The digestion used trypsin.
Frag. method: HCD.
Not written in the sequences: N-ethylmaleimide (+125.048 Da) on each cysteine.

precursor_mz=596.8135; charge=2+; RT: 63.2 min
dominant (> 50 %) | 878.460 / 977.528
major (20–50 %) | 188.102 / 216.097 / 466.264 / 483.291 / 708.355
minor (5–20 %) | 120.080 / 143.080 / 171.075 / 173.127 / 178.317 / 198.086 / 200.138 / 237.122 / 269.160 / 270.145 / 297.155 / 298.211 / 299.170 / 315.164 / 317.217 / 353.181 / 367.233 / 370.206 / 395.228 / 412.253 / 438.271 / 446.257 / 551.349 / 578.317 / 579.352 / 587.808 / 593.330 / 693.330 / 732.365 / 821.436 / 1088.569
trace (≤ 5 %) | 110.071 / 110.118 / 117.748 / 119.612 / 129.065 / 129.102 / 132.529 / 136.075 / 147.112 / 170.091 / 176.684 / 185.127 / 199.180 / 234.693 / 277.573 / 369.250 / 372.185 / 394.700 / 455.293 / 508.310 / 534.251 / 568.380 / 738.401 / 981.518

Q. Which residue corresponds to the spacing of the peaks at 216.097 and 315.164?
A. Gap: 99.067 | Match: valine (V) | Residue mass: 99.068

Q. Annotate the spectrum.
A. 147.112: y1, 317.217: y3, 446.257: y4, 593.330: y5, 708.355: y6, 821.436: y7, 878.460: y8, 977.528: y9, 216.097: b2, 315.164: b3, 372.185: b4, 129.102: y1-18, 198.086: b2-18, 297.155: b3-18, 188.102: a2, 587.808: p-18(2+), 120.080: immonium F

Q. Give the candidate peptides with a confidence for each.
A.
1) NTVGLDFEGLK (prob. 99%)